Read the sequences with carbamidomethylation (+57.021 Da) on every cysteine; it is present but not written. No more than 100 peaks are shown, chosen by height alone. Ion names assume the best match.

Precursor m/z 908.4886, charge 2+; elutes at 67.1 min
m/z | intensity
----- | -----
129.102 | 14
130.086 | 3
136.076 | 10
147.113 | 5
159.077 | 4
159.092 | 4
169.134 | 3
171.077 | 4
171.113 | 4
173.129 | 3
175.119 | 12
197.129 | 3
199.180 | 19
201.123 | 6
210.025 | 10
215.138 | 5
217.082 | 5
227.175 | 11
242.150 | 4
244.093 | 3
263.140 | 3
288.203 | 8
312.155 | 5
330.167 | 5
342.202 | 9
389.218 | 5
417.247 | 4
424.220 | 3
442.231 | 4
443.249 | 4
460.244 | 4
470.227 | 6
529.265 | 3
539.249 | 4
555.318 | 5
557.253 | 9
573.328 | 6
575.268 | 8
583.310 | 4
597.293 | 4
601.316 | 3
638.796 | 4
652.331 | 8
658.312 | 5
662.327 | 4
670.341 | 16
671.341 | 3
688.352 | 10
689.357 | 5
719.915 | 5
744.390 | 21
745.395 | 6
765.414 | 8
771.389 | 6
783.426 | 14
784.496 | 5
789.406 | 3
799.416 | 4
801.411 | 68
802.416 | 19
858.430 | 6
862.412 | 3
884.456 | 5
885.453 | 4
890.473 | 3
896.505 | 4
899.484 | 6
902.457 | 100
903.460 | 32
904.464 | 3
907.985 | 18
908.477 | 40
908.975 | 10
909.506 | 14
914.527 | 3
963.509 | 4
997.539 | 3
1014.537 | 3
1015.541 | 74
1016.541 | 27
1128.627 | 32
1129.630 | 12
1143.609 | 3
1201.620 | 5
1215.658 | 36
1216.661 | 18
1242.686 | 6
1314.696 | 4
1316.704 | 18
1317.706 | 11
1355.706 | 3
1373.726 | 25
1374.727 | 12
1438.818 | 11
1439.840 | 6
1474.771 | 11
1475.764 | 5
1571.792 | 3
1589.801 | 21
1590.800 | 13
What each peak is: 902.46 is y8; 1015.54 is y9; 801.41 is y7; 1215.66 is y11; 903.46 is y8 M+1; 1128.63 is y10; 1016.54 is y9 M+1; 1373.73 is y13; 1589.80 is y15; 744.39 is y6; 802.42 is y7 M+1; 199.18 is a2; 1216.66 is y11 M+1; 1316.70 is y12; 670.34 is b7-H2O; 783.43 is b8-H2O; 1590.80 is y15 M+1; 175.12 is y1; 1374.73 is y13 M+1; 1129.63 is y10 M+1; 227.18 is b2; 1317.71 is y12 M+1; 1474.77 is y14; 688.35 is b7; 342.20 is b3; 288.20 is y2; 745.40 is y6 M+1; 899.48 is precursor-H2O++; 573.33 is a6; 201.12 is SL internal; 217.08 is DT internal; 1475.76 is y14 M+1; 312.16 is LDT-H2O internal; 215.14 is IT internal; 689.36 is b7 M+1; 330.17 is LDT internal; 583.31 is b6-H2O; 417.25 is y3; 443.25 is b4; 159.08 is TG internal; 896.51 is b9-H2O; 671.34 is b7-H2O M+1; 904.46 is y8 M+2; 914.53 is b9; 173.13 is SL-CO internal; 1571.79 is y15-H2O; 529.27 is y4-NH3; 197.13 is IT-H2O internal; 601.32 is b6; 1355.71 is y13-H2O
Candidate sequences:
1. ILDTGTSLITGPTEEIR | 99%
Protein: Napsin-A (NAPSA, O96009) | Location: 281-297 | Protein's organism: Homo sapiens

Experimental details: Sample source (organism): Homo sapiens. Conditions of this sample: material: lung tissue; clinical group: lung adenocarcinoma tumor; method: nanoLC-MS/MS, Q Exactive Plus, data-dependent, label-free. The method of fragmentation was HCD.